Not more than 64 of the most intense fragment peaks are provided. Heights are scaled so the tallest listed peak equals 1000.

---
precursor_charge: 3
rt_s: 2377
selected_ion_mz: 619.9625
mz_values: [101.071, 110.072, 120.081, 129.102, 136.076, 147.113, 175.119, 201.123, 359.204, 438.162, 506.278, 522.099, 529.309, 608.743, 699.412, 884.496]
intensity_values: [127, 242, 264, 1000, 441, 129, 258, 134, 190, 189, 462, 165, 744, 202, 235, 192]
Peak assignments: 175.12: y1 | 359.20: y3 | 529.31: y5 | 699.41: y7 | 884.50: y9 | 438.16: b7++ | 608.74: b11++ | 101.07: imm Q | 110.07: imm H
Sequence: NM[Oxidation]M[Oxidation]NHSQVGQGIGIPSR
Posterior probability: 0.90
Mods: oxidation on M2 and oxidation on M3
Mass error: +1.9 ppm
Explained intensity: 48%
Cleavages seen: 7 of 16
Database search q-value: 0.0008
From protein: CCR4-NOT transcription complex subunit 2 (Cnot2, Q8C5L3)
Protein positions: 138-154
Observed mass: 1856.866 Da

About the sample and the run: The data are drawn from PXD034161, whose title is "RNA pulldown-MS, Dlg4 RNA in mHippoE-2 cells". The sample derives from Mus musculus. Recorded for this sample: strain: mHippoE-2; material: hippocampal cell line lysate; extract: RNA pulldown, streptavidin-agarose, biotin elution. The protease used was trypsin. MS/MS acquired on Q Exactive HF.